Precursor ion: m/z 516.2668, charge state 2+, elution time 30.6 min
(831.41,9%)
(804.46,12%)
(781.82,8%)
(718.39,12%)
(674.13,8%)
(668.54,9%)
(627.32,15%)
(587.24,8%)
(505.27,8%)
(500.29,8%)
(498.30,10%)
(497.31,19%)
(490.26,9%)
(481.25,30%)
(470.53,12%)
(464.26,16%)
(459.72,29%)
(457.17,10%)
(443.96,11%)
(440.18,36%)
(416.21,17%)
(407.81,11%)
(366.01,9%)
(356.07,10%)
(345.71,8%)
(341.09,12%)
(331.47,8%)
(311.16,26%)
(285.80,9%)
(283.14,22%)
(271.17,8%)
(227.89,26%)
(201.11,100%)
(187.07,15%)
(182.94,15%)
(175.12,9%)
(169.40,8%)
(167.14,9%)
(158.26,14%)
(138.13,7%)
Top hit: ISGFHDSIR [high, 99%]
Chemical formula: C45H70N14O14 | Monoisotopic mass: 1030.5196 Da | Matched intensity: 15% | Source protein: Eukaryotic translation initiation factor 3 subunit K (Q1HPS4) | Protein positions: 133-141 | Precursor neutral mass: 1030.519 Da
Interpreted peaks: y1+ = 175.12; y2-NH3+ = 271.17; y7++ = 416.21; y8++ = 459.72; y4+ = 490.26; y5+ = 627.32; y7+ = 831.41

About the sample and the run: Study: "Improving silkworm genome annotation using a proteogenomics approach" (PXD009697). The origin of the sample is Bombyx mori. The peptides come from proteins digested with trypsin. Acquisition was done on LTQ Orbitrap.